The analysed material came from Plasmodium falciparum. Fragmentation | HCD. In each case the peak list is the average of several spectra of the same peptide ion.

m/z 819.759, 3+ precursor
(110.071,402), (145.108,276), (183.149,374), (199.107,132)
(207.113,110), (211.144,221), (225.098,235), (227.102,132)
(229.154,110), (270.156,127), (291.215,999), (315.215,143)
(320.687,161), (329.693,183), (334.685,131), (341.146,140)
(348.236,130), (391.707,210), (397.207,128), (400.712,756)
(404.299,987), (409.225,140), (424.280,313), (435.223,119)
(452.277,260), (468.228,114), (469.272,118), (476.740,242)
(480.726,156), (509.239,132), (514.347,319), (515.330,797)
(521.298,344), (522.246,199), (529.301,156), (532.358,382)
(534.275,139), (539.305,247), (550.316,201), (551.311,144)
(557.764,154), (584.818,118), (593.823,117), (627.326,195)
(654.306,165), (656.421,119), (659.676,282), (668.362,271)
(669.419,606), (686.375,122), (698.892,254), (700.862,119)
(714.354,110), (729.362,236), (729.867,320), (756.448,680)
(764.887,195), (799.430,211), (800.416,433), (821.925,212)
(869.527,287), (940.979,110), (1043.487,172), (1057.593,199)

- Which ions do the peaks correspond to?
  {"291.215": "y1", "404.299": "y2", "532.358": "y3", "669.419": "y4", "756.448": "y5", "869.527": "y6", "1057.593": "y8", "529.301": "y8^2", "593.823": "y9^2", "698.892": "y11^2", "315.215": "b2", "452.277": "b3", "539.305": "b4", "270.156": "b4^2", "686.375": "b5", "800.416": "b6", "400.712": "b6^2", "480.726": "b7^2", "514.347": "y3-H2O", "515.330": "y3-NH3", "584.818": "y9-H2O^2", "521.298": "b4-H2O", "668.362": "b5-H2O", "334.685": "b5-H2O^2", "391.707": "b6-H2O^2", "1043.487": "b8-H2O", "522.246": "b8-H2O^2", "424.280": "a3", "183.149": "PI-CO internal", "199.107": "TP internal", "211.144": "PI internal", "225.098": "HS internal", "397.207": "PIEG internal", "110.071": "Imm-H", "145.108": "cleaved tag"}

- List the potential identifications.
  {"(itraq4)-VAHSFNC(cam)TPIEGMLSHQLK(itraq4)": "very strong"}

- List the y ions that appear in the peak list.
  y1, y2, y3, y4, y5, y6, y8, y9 and y11.

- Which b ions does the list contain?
  b2, b3, b4, b5, b6 and b7.

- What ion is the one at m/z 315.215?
  The annotation at m/z 315.215 is b2, which stands for the first 2 residues (VA), charge 1+.